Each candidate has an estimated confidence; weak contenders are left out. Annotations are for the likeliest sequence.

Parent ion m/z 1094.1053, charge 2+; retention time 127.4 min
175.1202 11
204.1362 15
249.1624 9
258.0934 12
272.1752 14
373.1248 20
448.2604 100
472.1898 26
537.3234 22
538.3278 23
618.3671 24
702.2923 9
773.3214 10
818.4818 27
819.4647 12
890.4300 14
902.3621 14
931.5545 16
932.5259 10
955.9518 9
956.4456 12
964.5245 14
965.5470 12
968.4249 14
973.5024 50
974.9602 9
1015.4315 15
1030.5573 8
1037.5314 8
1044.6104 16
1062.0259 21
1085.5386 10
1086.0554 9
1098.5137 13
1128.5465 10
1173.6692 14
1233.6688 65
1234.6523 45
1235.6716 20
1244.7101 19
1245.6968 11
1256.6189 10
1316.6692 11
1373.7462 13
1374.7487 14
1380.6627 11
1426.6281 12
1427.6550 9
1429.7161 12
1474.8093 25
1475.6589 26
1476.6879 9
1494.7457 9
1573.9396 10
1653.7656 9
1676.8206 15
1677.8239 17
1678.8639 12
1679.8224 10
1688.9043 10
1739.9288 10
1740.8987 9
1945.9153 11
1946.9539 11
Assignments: 204.14 y2; 448.26 y4; 618.37 y6; 818.48 y8; 931.55 y9; 1173.67 y11; 1244.71 y12; 1373.75 y13; 1474.81 y14; 1688.90 y16; 973.50 y18(2+); 1256.62 b11; 1739.93 b16; 1374.75 y13+i
Suggested sequence: KIPC[Carbamidomethyl]DVTEAEIISLGLPFGK (confident, 99%)
Calculated mass: 2186.1657 Da | Error: +13.9 ppm | Share of listed intensity explained: 32% | Backbone bonds with an ion: 11 of 19 | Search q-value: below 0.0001 | Source protein: Polypyrimidine tract-binding protein 3 (PTBP3, O95758) | Protein positions: 65-84 | Protein's organism: Homo sapiens | Neutral mass: 2186.196 Da | Residues the ladder does not order: K1-I2, P3-C4, D5-V6, E10-I11, S13-L14, G15-L16, P17-F18, G19-K20

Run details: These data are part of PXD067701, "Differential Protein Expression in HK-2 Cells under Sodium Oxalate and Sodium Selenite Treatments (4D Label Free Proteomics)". Sampled organism(s): Homo sapiens. Sample details: strain: HK-2; material: cells. Enzymatic digestion was performed using trypsin. Mass spectrometer Q Exactive, fragmentation HCD.